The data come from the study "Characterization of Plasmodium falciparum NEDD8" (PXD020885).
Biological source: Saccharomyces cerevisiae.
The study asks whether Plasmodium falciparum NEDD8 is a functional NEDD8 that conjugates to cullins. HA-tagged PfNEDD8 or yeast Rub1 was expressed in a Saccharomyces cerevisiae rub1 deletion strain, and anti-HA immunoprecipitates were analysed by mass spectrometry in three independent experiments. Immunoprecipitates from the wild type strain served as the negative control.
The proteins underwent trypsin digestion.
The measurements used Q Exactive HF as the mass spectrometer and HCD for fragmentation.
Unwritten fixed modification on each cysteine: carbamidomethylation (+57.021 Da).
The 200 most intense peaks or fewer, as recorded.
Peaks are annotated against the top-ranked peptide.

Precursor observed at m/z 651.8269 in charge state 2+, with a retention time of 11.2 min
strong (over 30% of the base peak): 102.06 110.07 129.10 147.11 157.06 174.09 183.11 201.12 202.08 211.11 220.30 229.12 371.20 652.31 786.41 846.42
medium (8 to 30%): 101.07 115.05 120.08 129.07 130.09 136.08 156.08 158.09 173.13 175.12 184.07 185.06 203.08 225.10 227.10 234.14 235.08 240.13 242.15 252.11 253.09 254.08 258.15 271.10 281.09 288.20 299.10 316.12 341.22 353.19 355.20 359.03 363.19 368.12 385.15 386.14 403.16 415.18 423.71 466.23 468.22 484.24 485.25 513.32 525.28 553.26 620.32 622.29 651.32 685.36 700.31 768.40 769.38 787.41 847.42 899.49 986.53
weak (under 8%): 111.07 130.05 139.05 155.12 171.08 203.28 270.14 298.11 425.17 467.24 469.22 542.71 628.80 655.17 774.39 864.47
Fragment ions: imm. H 110.07 | b2 202.08 | y1-H2O 129.10 | y7 786.41 | a2 174.09 | y3 371.20 | y1 147.11 | parent 2+ 651.32 | y6 685.36 | y2 234.14 | y7 isotope 787.41 | y1-NH3 130.09 | b2-H2O 184.07 | y4 485.25 | b4-H2O 385.15 | b3-NH3 299.10 | b4 403.16 | y4-NH3 468.22 | b2-NH3 185.06 | b3 316.12 | y8 899.49 | y7-NH3 769.38 | y3-H2O 353.19 | y7-H2O 768.40 | b4-NH3 386.14 | b2 isotope 203.08 | y9 986.53 | imm. H isotope 111.07 | y4-H2O 467.24 | b3-H2O 298.11
Assignment: NSNSITSLNHSK picked at isotope +1 - 0.90; alternatively EVEVPEKESEK - 0.05
Another sequence also explains some of the peaks.
Calculated monoisotopic mass: 1300.6371 Da
Cleavages seen: 9 of 11
Measured neutral mass: 1301.639 Da (M+1 peak)